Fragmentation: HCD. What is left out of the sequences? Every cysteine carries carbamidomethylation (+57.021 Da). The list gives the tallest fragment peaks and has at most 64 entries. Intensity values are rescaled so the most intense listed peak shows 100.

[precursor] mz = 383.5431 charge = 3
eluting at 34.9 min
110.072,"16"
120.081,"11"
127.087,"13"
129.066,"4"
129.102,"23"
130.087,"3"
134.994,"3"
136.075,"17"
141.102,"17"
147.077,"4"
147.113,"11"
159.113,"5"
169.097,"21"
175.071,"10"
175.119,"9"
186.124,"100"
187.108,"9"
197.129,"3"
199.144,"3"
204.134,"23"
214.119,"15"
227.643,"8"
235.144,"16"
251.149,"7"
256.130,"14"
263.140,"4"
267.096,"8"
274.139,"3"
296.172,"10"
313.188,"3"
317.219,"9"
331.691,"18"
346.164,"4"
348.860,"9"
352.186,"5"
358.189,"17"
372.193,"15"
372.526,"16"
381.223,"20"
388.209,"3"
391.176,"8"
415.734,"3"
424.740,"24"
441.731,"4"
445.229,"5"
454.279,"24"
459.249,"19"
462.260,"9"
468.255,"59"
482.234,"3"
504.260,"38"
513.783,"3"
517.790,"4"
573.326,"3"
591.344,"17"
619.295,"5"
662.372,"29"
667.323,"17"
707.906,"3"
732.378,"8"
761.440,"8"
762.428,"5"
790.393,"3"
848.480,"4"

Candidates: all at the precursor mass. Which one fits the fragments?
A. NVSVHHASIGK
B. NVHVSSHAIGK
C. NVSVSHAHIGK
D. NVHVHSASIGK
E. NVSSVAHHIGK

Option E. b and y ions matched in the spectrum: 9 for A, 7 for B, 13 for C, 7 for D and 17 for E.

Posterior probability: 99%
Fragment matches: 110.072 immonium H; 129.102 y1-H2O; 130.087 y1-NH3; 147.077 int(SS-CO); 147.113 y1; 159.113 y3^2+; 175.071 int(SS); 186.124 a2; 187.108 y2-NH3; 204.134 y2; 214.119 b2; 227.643 y4^2+; 251.149 int(HI); 256.130 int(VSS-H2O); 274.139 int(VSS); 296.172 y5^2+; 317.219 y3; 331.691 y6^2+; 346.164 int(AHH); 381.223 y7^2+; 388.209 int(HHI); 415.734 y8-H2O^2+; 424.740 y8^2+; 445.229 int(VAHH); 454.279 y4; 459.249 y9-H2O^2+; 468.255 y9^2+; 517.790 y10^2+; 591.344 y5; 662.372 y6; 761.440 y7; 848.480 y8